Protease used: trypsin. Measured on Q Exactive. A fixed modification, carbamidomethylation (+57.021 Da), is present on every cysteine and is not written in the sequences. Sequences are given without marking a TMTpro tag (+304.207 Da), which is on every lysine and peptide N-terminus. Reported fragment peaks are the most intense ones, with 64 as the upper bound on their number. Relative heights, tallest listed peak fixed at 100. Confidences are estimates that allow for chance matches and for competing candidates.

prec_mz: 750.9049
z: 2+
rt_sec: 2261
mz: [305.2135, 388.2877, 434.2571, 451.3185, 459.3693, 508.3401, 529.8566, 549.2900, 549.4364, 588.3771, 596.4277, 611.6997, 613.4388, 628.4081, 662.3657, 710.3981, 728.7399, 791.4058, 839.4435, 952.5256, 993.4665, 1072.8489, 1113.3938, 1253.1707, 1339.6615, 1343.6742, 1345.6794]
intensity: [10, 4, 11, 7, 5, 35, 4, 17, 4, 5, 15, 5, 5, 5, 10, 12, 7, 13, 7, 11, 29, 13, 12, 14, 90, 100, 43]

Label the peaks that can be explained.
y_1 +K = 451.3185, y_2 +G = 508.3401, y_4 +SD = 710.3981, y_5 +E = 839.4435, y_6 +I = 952.5256, b_1 +E = 434.2571, b_3 +DI = 662.3657, b_4 +E = 791.4058, b_6 +SD = 993.4665, tag ion = 305.2135

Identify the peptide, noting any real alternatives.
EDIESDGK, confident, 99%

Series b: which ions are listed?
b1, b3, b4 and b6.

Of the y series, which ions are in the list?
y1, y2, y4, y5 and y6.

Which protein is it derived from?
Motile sperm domain-containing protein 2 (MOSPD2, Q8NHP6), residues 269 to 276.

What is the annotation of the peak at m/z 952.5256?
At m/z 952.5256 the ion is y_6, which denotes the last 6 residues (IESDGK), charge 1+.